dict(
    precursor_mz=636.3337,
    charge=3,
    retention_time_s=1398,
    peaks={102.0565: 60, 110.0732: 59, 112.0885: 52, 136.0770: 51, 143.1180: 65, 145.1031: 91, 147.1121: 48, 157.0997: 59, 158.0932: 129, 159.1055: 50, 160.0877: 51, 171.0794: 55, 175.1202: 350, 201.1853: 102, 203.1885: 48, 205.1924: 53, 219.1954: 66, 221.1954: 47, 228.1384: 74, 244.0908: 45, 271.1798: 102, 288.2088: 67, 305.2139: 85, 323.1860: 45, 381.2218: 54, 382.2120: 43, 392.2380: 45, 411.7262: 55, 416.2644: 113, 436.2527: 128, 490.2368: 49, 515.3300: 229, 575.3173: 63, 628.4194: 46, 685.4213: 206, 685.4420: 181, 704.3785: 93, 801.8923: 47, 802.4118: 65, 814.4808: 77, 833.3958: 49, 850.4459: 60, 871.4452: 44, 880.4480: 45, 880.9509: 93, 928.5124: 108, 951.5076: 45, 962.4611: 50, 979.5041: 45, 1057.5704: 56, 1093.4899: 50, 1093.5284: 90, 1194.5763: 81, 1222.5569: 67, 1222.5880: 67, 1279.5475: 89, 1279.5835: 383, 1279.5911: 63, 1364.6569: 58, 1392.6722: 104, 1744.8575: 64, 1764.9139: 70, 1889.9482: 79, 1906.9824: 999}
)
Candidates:
1. [iTRAQ8plex]-MREEENEGIVQLR (0.99)
Matched intensity: 40%; Cleavages seen: 9 of 12; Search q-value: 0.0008; Source protein: Cullin-5 (CUL5, G1FQD7); Taxon: Felis catus; Observed mass: 1905.979 Da; Order taken from the database: R2-E4, Q11-L12
Peaks accounted for: 102.06 -> immonium E, 112.09 -> immonium R-NH3, 158.09 -> y1-NH3, 175.12 -> y1, 271.18 -> y2-NH3, 305.21 -> whole tag, 416.26 -> y3, 436.25 -> b1, 490.24 -> b5++, 515.33 -> y4, 575.32 -> b2-NH3, 628.42 -> y5, 685.44 -> y6, 704.38 -> b3-NH3, 801.89 -> b11-NH3++, 814.48 -> y7, 850.45 -> b4, 928.51 -> y8, 962.46 -> b5-NH3, 1057.57 -> y9, 1093.53 -> b6, 1194.58 -> a7, 1222.56 -> b7, 1279.59 -> b8, 1392.67 -> b9

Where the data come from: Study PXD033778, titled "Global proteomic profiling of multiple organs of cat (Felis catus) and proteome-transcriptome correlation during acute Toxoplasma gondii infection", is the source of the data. The sample was sourced from Felis catus. Sample conditions: time: 7 days post-infection. The proteins were cleaved with trypsin. Mass spectrometer: TripleTOF 5600.